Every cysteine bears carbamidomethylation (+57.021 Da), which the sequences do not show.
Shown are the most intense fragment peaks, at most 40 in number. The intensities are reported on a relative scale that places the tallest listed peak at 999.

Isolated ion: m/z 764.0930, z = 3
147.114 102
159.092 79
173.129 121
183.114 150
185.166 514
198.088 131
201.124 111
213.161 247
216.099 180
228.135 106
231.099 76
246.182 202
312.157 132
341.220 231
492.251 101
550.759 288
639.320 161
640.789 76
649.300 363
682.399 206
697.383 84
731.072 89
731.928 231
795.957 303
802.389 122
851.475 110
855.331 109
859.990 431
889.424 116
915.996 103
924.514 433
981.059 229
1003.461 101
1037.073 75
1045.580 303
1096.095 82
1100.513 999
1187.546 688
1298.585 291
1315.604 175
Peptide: VTELEQQVAQAKTRYSVALR (0.90)
Modified residues: none
Formula: C99H168N30O32
Error: +5.7 ppm
From protein: SH3 domain-binding protein 5-like (SH3BP5L, Q7L8J4)
Protein's organism: Homo sapiens
Residues the ladder does not order: A9-R20
Assigned peaks: 682.40 (y12++) | 731.93 (y13++) | 795.96 (y14++) | 859.99 (y15++) | 924.51 (y16++) | 981.06 (y17++) | 1045.58 (y18++) | 697.38 (y18+++) | 1096.10 (y19++) | 731.07 (y19+++) | 201.12 (b2+) | 851.48 (y15-NH3++) | 916.00 (y16-NH3++) | 1037.07 (y18-NH3++) | 183.11 (b2-H2O+) | 312.16 (b3-H2O+) | 173.13 (a2+)

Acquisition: Organism: Homo sapiens. The enzyme used for digestion was trypsin. Frag. method: HCD.